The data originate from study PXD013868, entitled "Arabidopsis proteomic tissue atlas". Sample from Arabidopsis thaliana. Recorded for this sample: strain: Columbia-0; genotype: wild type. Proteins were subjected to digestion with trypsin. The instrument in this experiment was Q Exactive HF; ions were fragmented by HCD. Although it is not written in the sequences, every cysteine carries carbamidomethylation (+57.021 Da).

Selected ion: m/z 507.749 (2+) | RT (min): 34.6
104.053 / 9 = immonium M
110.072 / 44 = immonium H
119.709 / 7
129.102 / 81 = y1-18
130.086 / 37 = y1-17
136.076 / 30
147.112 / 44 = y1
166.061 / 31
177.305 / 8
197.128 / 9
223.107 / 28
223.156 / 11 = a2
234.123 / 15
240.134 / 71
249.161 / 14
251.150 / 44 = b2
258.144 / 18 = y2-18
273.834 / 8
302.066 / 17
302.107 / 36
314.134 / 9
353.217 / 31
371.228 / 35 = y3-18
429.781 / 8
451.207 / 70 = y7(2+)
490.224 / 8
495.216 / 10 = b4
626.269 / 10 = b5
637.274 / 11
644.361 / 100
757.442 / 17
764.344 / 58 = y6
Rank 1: LHDEMLEK (0.98)
Mods: none
Elemental formula: C43H71N11O15S
Theoretical neutral mass: 1013.4852 Da
Measured neutral mass: 1013.483 Da